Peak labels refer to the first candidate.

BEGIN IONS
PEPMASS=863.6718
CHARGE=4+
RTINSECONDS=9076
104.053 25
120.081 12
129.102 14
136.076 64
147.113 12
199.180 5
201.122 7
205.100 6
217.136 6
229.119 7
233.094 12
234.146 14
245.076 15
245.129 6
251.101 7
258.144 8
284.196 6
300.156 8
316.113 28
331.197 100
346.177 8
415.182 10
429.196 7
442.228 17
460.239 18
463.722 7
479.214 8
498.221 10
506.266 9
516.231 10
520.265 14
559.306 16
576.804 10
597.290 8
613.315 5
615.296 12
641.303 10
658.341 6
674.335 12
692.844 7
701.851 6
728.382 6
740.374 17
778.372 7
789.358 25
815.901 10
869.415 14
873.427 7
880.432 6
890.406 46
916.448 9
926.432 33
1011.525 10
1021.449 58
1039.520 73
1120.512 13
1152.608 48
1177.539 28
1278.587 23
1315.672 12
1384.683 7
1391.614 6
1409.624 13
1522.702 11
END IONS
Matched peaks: y(1) +K (147.113), y(2) +S (234.146), y(3) +P (331.197), y(4) +E (460.239), y(5) +V (559.306), y(6) +D (674.335), y(7) +D (789.358), y(8) +T (890.406), y(9) +M (1021.449), y(10) +V (1120.512), y(11) +G (1177.539), y(12) +T (1278.587), y(13) +M (1409.624), y(14) +I (1522.702), b(5) (641.303), b(6) +V (740.374), b(7) +E (869.415), b(8) +G (926.432), b(8)^2 (463.722), b(9) +L (1039.520), b(9)^2 (520.265), b(10) +L (1152.608), b(10)^2 (576.804), b(11) +Y (1315.672), b(11)^2 (658.341), b(12)^2 +S (701.851), b(14)^2 +LD (815.901), b(15)^2 +E (880.432), y(1)-H2O (129.102), y(4)-H2O (442.228), y(13)-H2O (1391.614), b(12)-H2O (1384.683), b(12)-H2O^2 (692.844), a(9) (1011.525), internal SL (201.122), internal MT-CO (205.100), internal IM-CO (217.136), internal VE (229.119), internal MT (233.094), internal DE (245.076), internal IM (245.129), internal YS (251.101), internal TGV (258.144), internal GLL (284.196), internal EGL (300.156), internal DEA (316.113), internal IMT (346.177), internal DEAV (415.182), internal LDEA (429.196), internal YSLD (479.214), immonium M (104.053), immonium F (120.081), immonium Y (136.076)
Proposed sequence: LENHFVEGLLYSLDEAVIMTGVMTDDVEPSK
Match probability: 99%
Could also be: -
Elemental formula: C152H239N35O52S2
Calculated monoisotopic mass: 3450.6575 Da
Mass error: +0.2 ppm
Bond coverage: 24 of 30
From protein: Delta(24)-sterol reductase (Dhcr24, Q8VCH6)
Position in protein: 262-292
Species: Mus musculus
Neutral mass: 3450.658 Da
Residues whose order the peaks leave open: L1-F5, L13-D14, A16-V17

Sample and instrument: The material is from Mus musculus. The sample: genotype: wild type; material: intestine; extract: integral membrane fraction (carbonate-extracted); time: adult. The peptides result from digestion with trypsin.